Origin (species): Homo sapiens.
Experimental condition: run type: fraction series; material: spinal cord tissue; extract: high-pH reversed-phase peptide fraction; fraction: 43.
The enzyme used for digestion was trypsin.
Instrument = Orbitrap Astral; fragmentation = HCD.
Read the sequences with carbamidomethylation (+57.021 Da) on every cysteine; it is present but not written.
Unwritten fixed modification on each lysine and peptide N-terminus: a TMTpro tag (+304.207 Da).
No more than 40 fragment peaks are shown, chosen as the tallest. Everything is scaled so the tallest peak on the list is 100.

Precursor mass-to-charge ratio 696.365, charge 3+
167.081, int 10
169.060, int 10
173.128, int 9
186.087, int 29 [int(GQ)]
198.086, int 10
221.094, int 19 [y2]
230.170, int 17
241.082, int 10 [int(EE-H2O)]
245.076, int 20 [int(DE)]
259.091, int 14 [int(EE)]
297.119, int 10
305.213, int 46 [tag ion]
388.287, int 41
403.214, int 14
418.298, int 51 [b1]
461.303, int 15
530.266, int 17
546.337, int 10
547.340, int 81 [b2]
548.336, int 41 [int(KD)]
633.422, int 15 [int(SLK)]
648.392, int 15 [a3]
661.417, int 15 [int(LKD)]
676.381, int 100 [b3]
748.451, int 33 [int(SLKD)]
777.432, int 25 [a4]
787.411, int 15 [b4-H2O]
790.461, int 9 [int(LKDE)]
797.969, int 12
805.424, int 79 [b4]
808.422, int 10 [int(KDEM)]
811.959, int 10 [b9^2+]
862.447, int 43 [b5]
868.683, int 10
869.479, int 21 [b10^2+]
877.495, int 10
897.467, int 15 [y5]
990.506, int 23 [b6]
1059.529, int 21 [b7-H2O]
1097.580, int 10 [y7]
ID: LEEEGQSLKDEMA (prob. 0.99)
Modified residues: only the fixed ones
Share of listed intensity explained: 80%
Backbone bonds with an ion: 10 of 12
From protein: Glial fibrillary acidic protein (GFAP, P14136)
Taxon: Homo sapiens
Stretches of unproven order: S7-L8, M12-A13